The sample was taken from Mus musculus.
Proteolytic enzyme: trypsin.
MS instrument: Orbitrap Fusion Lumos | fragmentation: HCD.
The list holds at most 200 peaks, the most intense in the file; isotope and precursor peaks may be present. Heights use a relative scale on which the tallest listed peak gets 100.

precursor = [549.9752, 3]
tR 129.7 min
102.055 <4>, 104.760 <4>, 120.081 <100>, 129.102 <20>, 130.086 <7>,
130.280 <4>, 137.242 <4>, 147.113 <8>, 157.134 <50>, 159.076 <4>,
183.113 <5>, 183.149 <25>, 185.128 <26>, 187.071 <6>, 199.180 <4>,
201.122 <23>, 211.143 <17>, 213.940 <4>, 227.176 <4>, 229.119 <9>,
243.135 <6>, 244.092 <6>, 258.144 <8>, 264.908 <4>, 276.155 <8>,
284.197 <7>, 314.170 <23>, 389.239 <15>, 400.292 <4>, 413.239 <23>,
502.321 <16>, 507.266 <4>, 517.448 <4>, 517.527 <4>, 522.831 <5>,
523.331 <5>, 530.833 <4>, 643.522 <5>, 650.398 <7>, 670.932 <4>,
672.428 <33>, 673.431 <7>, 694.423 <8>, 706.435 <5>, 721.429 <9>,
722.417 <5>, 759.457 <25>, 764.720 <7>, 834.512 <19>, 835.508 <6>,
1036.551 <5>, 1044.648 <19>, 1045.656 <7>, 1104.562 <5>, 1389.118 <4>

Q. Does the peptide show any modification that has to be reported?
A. No modification to report.

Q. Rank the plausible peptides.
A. ALEVITDFSGIILEK, probability 99%

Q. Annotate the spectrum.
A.
mz,ion
147.113,y1
276.155,y2
389.239,y3
502.321,y4
672.428,y6
759.457,y7
185.128,b2
314.170,b3
413.239,b4
129.102,y1-H2O
130.086,y1-NH3
258.144,y2-H2O
157.134,a2
199.180,int(II-CO)
201.122,int(EV-CO)
227.176,int(II)
229.119,int(EV)
243.135,int(LE)
284.197,int(GII)
102.055,Imm-E
120.081,Imm-F
673.431,y6+i

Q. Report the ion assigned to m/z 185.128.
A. Identity of m/z 185.128: b2 - the first 2 residues (AL), charge 1+.